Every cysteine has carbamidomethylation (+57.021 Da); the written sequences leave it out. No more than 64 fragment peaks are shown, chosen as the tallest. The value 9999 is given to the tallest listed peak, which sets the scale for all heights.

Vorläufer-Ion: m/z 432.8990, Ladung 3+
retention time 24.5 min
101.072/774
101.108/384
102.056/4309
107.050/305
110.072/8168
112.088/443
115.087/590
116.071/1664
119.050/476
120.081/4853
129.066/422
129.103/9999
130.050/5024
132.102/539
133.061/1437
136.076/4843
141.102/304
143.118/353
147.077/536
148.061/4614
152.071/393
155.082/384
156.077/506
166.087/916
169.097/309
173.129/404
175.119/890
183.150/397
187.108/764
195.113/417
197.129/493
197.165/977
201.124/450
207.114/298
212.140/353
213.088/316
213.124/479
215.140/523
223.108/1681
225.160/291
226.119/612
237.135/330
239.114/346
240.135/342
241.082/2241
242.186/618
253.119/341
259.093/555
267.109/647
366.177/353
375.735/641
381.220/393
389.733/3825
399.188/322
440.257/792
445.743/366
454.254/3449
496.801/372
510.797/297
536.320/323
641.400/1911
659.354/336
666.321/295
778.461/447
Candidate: KIQTAVHEIEE
Confidence: very high
Mods: none
Elemental formula: C56H93N15O20
Theoretical neutral mass: 1295.6721 Da
Cleavages seen: 6 of 10
Neutral mass: 1295.675 Da
Order taken from the database: K1-I2, Q3-V6
What each peak is:
101.072/774 immonium Q
101.108/384 a1
102.056/4309 immonium E
107.050/305 unknown
110.072/8168 immonium H
112.088/443 unknown
115.087/590 unknown
116.071/1664 unknown
119.050/476 unknown
120.081/4853 unknown
129.066/422 unknown
129.103/9999 unknown
130.050/5024 y1-H2O
132.102/539 unknown
133.061/1437 unknown
136.076/4843 unknown
141.102/304 unknown
143.118/353 unknown
147.077/536 unknown
148.061/4614 y1
152.071/393 unknown
155.082/384 unknown
156.077/506 unknown
166.087/916 unknown
169.097/309 unknown
173.129/404 unknown
175.119/890 unknown
183.150/397 unknown
187.108/764 unknown
195.113/417 unknown
197.129/493 unknown
197.165/977 unknown
201.124/450 unknown
207.114/298 unknown
212.140/353 unknown
213.088/316 unknown
213.124/479 unknown
215.140/523 unknown
223.108/1681 unknown
225.160/291 b2-NH3
226.119/612 unknown
237.135/330 unknown
239.114/346 unknown
240.135/342 unknown
241.082/2241 unknown
242.186/618 b2
253.119/341 unknown
259.093/555 y2-H2O
267.109/647 unknown
366.177/353 internal VHE
375.735/641 unknown
381.220/393 b7-NH3^2
389.733/3825 b7^2
399.188/322 unknown
440.257/792 unknown
445.743/366 b8-NH3^2
454.254/3449 b8^2
496.801/372 unknown
510.797/297 b9^2
536.320/323 unknown
641.400/1911 b6
659.354/336 unknown
666.321/295 unknown
778.461/447 b7

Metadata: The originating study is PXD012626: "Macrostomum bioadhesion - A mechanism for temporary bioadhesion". The sample under study is from Macrostomum lignano. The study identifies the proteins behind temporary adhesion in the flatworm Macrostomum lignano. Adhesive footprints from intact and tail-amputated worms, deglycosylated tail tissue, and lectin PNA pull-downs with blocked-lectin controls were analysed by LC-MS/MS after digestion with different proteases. Sample details: strain: DV1; material: tail tissue; extract: deglycosylated. The digesting enzyme was Lys-N. Precursors were fragmented using HCD; instrument: Q Exactive.